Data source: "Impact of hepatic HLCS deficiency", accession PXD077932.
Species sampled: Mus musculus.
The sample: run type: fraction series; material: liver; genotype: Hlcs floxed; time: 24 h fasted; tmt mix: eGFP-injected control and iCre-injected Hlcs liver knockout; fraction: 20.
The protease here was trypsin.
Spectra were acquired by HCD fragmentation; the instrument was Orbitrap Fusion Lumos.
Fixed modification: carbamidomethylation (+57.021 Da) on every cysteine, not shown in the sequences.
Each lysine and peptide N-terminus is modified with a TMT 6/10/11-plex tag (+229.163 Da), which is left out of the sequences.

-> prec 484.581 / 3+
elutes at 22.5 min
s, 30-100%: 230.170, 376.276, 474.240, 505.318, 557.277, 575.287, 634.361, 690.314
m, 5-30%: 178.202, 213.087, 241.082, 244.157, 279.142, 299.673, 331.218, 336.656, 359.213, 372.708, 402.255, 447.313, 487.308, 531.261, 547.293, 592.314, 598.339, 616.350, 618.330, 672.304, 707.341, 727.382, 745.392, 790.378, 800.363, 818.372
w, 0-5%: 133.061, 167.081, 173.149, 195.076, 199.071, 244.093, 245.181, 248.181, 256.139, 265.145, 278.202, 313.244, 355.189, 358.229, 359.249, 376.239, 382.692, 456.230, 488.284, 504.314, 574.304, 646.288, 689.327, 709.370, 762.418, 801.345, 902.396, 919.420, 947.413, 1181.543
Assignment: EDTDQEEK
Probability: 0.99
Modifications: only the fixed ones
Theoretical neutral mass: 1450.7193 Da
Share of listed intensity explained: 76%
Species: Mus musculus
Order taken from the database: none
Assigned peaks: 690.314 b4, 376.276 y1, 505.318 y2, 474.240 b2, 230.170 intact tag, 575.287 b3, 557.277 b3-H2O, 634.361 y3, 487.308 y2-H2O, 359.213 b1, 818.372 b5, 616.350 y3-H2O, 547.293 a3, 745.392 y4-NH3, 790.378 a5, 244.157 y2-H2O^2+, 331.218 a1, 672.304 b4-H2O, 372.708 y4-H2O^2+, 800.363 b5-H2O, 947.413 b6, 919.420 a6, 801.345 b5-NH3, 359.249 y1-NH3, 456.230 b2-H2O, 244.093 internal DQ, 762.418 y4